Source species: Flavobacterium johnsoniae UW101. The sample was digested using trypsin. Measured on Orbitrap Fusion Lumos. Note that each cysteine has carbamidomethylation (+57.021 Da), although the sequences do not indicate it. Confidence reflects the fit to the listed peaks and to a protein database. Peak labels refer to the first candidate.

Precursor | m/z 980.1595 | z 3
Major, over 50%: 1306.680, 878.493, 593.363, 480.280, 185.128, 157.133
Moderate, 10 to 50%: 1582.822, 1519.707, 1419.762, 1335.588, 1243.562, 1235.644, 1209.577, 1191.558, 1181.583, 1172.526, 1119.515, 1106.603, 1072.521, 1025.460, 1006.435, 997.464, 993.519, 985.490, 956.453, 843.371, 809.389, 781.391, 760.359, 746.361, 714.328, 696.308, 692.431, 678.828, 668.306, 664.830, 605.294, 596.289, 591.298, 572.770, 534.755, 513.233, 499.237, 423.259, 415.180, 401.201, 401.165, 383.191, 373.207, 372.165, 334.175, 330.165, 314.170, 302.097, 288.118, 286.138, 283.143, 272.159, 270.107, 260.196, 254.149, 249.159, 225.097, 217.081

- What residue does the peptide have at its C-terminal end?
  Lysine, symbol K.

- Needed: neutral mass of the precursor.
  With 1.00728 as the proton mass, (m/z − 1.00728) × 3 = 2937.457 Da.

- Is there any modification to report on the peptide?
  Nope.

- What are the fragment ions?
  260.196 = y2+ +LK | 423.259 = y3+ +Y | 480.280 = y4+ +G | 593.363 = y5+ +I | 692.431 = y6+ +V | 878.493 = y8+ +GE | 993.519 = y9+ +D | 1106.603 = y10+ +L | 1235.644 = y11+ +E | 1306.680 = y12+ +A | 1419.762 = y13+ +L | 1582.822 = y14+ +Y | 185.128 = b2+ +IA | 272.159 = b3+ +S | 401.201 = b4+ +E | 985.490 = b9+ | 1072.521 = b10+ +S | 1209.577 = b11+ +H | 605.294 = b11++ | 678.828 = b12++ +F | 1519.707 = b13+ +Y | 760.359 = b13++ | 254.149 = b3-H2O+ | 383.191 = b4-H2O+ | 1191.558 = b11-H2O+ | 596.289 = b11-H2O++ | 157.133 = a2+ | 373.207 = a4+ | 1181.583 = a11+ | 217.081 = internal SE | 225.097 = internal SH | 270.107 = internal ASE-H2O | 286.138 = internal LDG | 288.118 = internal ASE | 302.097 = internal DGE | 314.170 = internal LAE | 330.165 = internal SEL | 334.175 = internal IGY | 372.165 = internal SHF | 401.165 = internal DGEV | 415.180 = internal ELDG

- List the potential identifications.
  IASELNNKDSHFYLAELDGEVIGYLK
Chance of being right: 99%